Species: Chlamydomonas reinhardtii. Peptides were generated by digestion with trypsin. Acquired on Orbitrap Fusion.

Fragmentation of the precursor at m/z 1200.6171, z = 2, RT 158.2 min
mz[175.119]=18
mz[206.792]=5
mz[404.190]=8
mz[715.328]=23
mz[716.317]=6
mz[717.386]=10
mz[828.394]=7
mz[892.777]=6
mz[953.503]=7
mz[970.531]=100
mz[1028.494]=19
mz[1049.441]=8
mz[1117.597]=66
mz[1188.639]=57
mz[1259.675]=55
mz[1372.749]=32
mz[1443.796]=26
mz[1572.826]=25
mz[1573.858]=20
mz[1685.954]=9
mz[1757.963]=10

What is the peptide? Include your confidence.
- DISEAQALEALAAFPGVSIINDR (0.90)

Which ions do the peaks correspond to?
m/z 175.12: y1
m/z 404.19: y3
m/z 715.33: b7
m/z 717.39: y6
m/z 828.39: b8
m/z 953.50: y9-NH3
m/z 970.53: y9
m/z 1028.49: b10
m/z 1117.60: y10
m/z 1188.64: y11
m/z 1259.68: y12
m/z 1372.75: y13
m/z 1443.80: y14
m/z 1572.83: y15
m/z 1685.95: y16